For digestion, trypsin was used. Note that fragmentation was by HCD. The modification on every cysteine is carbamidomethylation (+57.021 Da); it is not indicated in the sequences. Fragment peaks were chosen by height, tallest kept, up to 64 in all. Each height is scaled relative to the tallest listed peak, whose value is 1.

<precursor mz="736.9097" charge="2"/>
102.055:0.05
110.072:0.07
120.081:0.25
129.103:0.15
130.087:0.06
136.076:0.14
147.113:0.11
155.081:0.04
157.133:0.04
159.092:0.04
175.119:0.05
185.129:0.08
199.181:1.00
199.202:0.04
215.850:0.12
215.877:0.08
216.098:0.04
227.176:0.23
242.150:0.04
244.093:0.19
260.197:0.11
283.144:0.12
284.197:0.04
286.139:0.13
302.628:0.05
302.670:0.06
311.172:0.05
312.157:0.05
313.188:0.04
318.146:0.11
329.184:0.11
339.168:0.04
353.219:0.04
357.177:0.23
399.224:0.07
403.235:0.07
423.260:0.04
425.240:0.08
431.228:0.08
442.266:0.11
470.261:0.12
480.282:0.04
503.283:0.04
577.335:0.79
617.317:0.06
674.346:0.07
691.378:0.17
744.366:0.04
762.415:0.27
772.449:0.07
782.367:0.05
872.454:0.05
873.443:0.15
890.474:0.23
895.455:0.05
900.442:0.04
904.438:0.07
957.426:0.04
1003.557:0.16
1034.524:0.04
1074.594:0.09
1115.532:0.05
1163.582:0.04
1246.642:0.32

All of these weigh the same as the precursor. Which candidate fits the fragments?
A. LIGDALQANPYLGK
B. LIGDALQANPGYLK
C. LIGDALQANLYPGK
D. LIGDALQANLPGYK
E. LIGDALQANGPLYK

LIGDALQANPGYLK (B). Matched ions (b and y): 13 for A, 15 for B, 12 for C, 12 for D and 13 for E.

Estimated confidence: very strong
Annotation:
129.103 → y1-H2O
130.087 → y1-NH3
136.076 → imm Y
147.113 → y1
155.081 → PG internal
157.133 → AL-CO internal
185.129 → AL internal
199.181 → a2
227.176 → b2
242.150 → LQ internal
244.093 → GDA internal
260.197 → y2
284.197 → b3
286.139 → IGD internal
313.188 → ALQ internal
318.146 → PGY internal
357.177 → IGDA internal
399.224 → b4
423.260 → y3
431.228 → PGYL internal
442.266 → a5
470.261 → b5
480.282 → y4
577.335 → y5
674.346 → y6-NH3
691.378 → y6
762.415 → y7
873.443 → y8-NH3
890.474 → y8
1003.557 → y9
1074.594 → y10
1246.642 → y12